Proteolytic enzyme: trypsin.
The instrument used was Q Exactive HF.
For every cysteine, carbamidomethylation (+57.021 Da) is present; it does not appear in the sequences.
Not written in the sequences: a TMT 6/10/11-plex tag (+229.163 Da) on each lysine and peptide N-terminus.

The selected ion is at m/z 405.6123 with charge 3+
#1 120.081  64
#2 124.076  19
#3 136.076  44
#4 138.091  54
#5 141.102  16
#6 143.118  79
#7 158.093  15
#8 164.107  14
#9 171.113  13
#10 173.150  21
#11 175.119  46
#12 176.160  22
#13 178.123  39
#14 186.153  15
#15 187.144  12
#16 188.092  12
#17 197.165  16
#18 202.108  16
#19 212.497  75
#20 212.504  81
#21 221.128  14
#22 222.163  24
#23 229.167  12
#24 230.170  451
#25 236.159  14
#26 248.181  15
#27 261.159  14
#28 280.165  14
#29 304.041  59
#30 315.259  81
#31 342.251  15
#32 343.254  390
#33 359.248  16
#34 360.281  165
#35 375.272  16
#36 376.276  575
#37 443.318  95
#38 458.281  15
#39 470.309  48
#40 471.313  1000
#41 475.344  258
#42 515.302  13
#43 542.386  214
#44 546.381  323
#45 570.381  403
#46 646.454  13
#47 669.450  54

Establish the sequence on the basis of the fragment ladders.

The precursor ion at m/z 405.6123 carries charge 3+, so its neutral mass is 1213.815 Da.

y series from the C-terminal end, starting value H2O + H+ (19.018):
y1 376.276: +357.258 = K(+229.16)
y2 475.344: +99.068 = V
y3 546.381: +71.037 = A
Gap between the last y ion and the whole peptide (MH+): 668.44 = a gap (residues unknown)

Series: b; read from: N-terminus; start: a proton (1.007):
b1 343.254: +342.247 = L/I with the terminal +229.16
b2 471.313: +128.059 = Q
b3 570.381: +99.068 = V
b4 669.450: +99.069 = V
Step from the final b ion to the whole peptide (MH+ - H2O): 527.36 = a gap (residues unknown)

Record: peptide LQVVAVK, matched; mass 1213.816 Da, calculated. Caveat: nothing in these steps tells L from I.

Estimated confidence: confident, 99%
Peak labels:
143.118  int(VA-CO)
171.113  int(VA)
230.170  whole tag
315.259  a1
343.254  b1
359.248  y1-NH3
376.276  y1
443.318  a2
471.313  b2
475.344  y2
542.386  a3
546.381  y3
570.381  b3
669.450  b4